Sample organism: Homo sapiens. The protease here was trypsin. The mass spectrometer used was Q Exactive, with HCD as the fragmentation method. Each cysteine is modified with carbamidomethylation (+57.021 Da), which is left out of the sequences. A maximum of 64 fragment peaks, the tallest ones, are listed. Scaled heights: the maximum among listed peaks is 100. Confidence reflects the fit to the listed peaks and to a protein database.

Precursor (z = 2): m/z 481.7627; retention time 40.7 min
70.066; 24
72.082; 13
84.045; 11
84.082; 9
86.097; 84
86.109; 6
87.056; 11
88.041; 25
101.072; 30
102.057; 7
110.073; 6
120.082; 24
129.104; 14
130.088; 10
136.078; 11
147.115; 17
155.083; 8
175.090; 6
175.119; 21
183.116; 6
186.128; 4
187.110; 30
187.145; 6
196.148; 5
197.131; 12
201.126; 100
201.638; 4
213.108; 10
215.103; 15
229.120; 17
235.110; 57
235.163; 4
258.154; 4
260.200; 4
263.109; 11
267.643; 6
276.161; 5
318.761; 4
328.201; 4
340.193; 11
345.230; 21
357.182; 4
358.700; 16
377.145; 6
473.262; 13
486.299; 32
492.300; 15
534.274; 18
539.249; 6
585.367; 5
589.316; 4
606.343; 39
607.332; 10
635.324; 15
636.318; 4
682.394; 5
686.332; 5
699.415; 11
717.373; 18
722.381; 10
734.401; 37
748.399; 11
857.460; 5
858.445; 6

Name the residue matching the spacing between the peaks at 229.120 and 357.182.
They sit 128.062 apart, and that matches glutamine (Q) (residue mass 128.059).

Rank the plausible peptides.
1. DLQNFGLR [very strong]

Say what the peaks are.
84.045 imm(Q-17), 86.097 imm(L/I), 87.056 imm(N), 88.041 a1, 101.072 imm(Q), 120.082 imm(F), 175.119 y1, 201.126 a2, 229.120 b2, 328.201 y3-17, 345.230 y3, 357.182 b3, 492.300 y4, 589.316 y5-17, 606.343 y5, 717.373 y6-17, 734.401 y6